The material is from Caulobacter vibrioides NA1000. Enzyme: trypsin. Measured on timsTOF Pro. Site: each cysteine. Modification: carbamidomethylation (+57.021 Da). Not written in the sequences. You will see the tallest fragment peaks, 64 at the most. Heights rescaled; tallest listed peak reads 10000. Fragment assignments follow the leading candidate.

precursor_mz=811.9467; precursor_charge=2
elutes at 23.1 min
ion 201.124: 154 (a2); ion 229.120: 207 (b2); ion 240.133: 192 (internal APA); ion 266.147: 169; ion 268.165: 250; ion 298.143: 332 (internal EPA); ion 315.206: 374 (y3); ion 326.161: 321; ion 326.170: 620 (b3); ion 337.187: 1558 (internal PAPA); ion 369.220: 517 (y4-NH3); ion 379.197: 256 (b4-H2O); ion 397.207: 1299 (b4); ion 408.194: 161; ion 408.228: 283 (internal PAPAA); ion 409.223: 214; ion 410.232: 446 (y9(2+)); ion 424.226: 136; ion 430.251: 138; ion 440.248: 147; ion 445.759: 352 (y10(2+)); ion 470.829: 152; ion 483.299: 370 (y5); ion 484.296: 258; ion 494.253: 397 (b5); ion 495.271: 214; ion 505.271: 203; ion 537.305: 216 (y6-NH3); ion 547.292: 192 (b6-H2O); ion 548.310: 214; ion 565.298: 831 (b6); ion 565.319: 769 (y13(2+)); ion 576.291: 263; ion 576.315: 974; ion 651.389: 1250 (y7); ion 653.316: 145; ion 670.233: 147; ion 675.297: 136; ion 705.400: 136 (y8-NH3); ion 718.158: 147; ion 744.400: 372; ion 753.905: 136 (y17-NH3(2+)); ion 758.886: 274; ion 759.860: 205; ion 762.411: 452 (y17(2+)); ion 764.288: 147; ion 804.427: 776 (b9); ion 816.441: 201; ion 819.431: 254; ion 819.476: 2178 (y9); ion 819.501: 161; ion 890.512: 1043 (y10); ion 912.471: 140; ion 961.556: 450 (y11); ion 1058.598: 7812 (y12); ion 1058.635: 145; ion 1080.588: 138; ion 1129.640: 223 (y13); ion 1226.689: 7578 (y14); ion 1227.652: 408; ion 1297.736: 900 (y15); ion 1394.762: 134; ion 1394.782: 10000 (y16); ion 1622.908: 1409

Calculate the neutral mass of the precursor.
Evaluating 2 × (m/z − 1.00728) gives 1621.879 Da.

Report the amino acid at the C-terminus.
Lysine, K.

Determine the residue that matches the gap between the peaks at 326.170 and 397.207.
They sit 71.037 apart, and that matches alanine (A) (residue mass 71.037).

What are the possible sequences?
VEPAPAPAAPAPAPAPAK - 0.99

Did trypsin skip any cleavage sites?
It has none.

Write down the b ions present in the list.
b2, b3, b4, b5, b6 and b9.

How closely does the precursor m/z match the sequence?
With a calculated m/z of 811.9487, the error comes to -2.4 ppm.

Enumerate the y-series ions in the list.
y3, y5, y7, y9, y10, y11, y12, y13, y14, y15, y16 and y17.